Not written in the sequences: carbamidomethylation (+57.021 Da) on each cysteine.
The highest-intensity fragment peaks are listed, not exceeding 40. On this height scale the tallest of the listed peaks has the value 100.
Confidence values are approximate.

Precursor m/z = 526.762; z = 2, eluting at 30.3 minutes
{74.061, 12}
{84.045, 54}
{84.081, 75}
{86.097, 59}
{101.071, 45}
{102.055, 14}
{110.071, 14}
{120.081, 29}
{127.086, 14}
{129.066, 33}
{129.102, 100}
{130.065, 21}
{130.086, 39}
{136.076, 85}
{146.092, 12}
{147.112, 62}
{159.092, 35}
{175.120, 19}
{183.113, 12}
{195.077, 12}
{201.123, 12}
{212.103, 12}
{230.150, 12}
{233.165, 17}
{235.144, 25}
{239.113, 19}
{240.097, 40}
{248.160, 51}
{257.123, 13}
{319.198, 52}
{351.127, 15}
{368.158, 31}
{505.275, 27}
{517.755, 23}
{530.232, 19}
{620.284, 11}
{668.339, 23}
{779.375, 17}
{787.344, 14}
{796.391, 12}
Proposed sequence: QQQYWATK
Assignment confidence: confident
Bond coverage: 6 of 7
Protein match: RRM domain-containing protein (DPMN_128758, A0A9D4H026)
Protein positions: 100-107
Organism: Dreissena polymorpha
Residues the ladder does not order: none
Fragment ions: 147.112 (y1); 248.160 (y2); 319.198 (y3); 505.275 (y4); 668.339 (y5); 796.391 (y6); 257.123 (b2); 129.102 (y1-H2O); 130.086 (y1-NH3); 230.150 (y2-H2O); 779.375 (y6-NH3); 239.113 (b2-H2O); 240.097 (b2-NH3); 368.158 (b3-NH3); 530.232 (b4-H2O); 787.344 (b6-H2O); 101.071 (a1); 517.755 (precursor-H2O 2+); 74.061 (immonium T); 84.045 (immonium Q-NH3); 84.081 (immonium K-NH3); 136.076 (immonium Y); 159.092 (immonium W)

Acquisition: Source species: Dreissena polymorpha. Proteins were proteolysed with trypsin. Run on Q Exactive HF.